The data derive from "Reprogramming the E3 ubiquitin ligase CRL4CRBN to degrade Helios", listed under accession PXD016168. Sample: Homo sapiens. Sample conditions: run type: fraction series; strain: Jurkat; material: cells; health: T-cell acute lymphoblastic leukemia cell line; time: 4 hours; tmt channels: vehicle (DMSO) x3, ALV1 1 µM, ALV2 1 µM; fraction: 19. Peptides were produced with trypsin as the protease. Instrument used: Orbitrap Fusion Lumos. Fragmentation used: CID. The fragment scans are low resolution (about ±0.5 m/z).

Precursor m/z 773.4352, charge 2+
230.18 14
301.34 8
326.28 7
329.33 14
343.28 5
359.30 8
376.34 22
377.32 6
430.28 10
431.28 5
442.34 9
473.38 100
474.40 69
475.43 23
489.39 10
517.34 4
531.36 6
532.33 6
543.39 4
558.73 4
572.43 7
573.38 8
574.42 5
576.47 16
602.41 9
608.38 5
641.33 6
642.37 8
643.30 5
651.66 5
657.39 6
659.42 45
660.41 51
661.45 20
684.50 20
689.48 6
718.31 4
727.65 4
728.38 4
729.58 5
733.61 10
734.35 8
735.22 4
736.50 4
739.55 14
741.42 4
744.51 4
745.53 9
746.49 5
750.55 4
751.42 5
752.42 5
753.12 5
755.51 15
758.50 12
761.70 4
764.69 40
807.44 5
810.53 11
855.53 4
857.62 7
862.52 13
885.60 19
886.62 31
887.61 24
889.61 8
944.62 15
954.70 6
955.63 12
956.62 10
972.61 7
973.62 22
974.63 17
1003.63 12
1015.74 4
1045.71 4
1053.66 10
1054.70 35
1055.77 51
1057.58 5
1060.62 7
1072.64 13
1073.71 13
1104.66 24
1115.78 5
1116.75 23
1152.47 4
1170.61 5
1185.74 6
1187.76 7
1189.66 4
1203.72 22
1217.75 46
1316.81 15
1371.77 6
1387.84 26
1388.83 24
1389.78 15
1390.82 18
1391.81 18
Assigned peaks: 343.28 [y3 +PAR], 430.28 [y4 +S], 543.39 [y5 +L], 657.39 [y6 +N], 857.62 [y8 +SL], 944.62 [y9 +S], 1104.66 [y10 +C[Carbamidomethyl]], 1217.75 [y11 +L], 329.33 [b1 +[TMT6plex]-V], 442.34 [b2 +L], 602.41 [b3 +C[Carbamidomethyl]], 689.48 [b4 +S], 889.61 [b6 +SL], 1003.63 [b7 +N], 1116.75 [b8 +L], 1203.72 [b9 +S], 1371.77 [b11 +PA], 326.28 [y3-NH3], 758.50 [b5-H2O], 1185.74 [b9-H2O], 301.34 [a1], 764.69 [p-H2O++]
Match: [TMT6plex]-VLC[Carbamidomethyl]SSLNLSPAR
Estimated confidence: confident, 99%
Close rivals: nothing close
Modified residues: a TMT 6/10/11-plex tag on the N-terminus and carbamidomethylation on C3
Chemical formula: C63[13C]4H117N18[15N]O20S
Monoisotopic mass: 1544.8548 Da
Precursor error: +0.7 ppm
Bonds covered: 9 of 11
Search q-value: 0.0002